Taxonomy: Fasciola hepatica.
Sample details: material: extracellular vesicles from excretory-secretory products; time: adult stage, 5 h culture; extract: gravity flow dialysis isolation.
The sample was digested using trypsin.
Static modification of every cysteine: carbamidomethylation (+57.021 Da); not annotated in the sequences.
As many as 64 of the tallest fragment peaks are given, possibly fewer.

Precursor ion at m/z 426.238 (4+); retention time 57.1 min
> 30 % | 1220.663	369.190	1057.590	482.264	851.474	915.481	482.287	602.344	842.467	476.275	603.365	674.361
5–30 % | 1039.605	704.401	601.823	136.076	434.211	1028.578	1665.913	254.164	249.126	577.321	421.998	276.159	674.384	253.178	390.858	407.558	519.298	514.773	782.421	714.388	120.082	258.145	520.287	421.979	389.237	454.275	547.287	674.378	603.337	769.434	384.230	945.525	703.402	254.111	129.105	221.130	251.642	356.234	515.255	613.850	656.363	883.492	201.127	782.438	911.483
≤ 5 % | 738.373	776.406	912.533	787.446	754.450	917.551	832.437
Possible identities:
1. RPDIYNRIPTSLEK, firm
PTMs: none; Chemical formula: C75H124N22O23; Explained intensity: 57%; Bond coverage: 10 of 13; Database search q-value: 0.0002; Protein match: Tetraspanin (D915_004330, A0A4E0REQ2); Location: 105-118; Taxon: Fasciola hepatica; Observed mass: 1700.923 Da
Explained peaks: [(276.16, "y2"), (389.24, "y3"), (476.28, "y4"), (577.32, "y5"), (674.38, "y6"), (787.45, "y7"), (1057.59, "y9"), (1220.66, "y10"), (407.56, "y10³⁺"), (254.16, "b2"), (369.19, "b3"), (482.26, "b4"), (915.48, "b7"), (1028.58, "b8"), (258.15, "y2-H2O"), (656.36, "y6-H2O"), (769.43, "y7-H2O"), (1039.61, "y9-H2O"), (601.82, "y10-H2O²⁺"), (421.98, "prec-NH3⁴⁺"), (851.47, "prec²⁺"), (136.08, "imm(Y)")]